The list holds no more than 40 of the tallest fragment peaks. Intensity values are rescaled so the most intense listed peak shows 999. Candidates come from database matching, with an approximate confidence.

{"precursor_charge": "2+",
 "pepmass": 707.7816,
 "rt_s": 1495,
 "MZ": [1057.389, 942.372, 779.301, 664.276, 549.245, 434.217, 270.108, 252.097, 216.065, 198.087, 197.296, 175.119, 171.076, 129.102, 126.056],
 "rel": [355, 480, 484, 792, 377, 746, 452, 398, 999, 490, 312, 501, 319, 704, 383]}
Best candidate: QSAADYDDDMQR
Est. probability: 0.99
Alternative assignments: none close
Modifications: none | Chemical formula: C55H83N17O25S | Monoisotopic mass: 1413.5467 Da | Error: +1.4 ppm | Intensity explained: 60% | Bonds covered: 7 of 11 | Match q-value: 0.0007 | Neutral mass: 1413.549 Da
Fragment annotation: 175.119 = y1 | 434.217 = y3 | 549.245 = y4 | 664.276 = y5 | 779.301 = y6 | 942.372 = y7 | 1057.389 = y8 | 198.087 = b2-H2O | 270.108 = b3-NH3

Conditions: The sample: material: conidial surface peptides (trypsin shaving); medium: potato dextrose agar. Protease used: trypsin. Spectrometer: Q Exactive HF.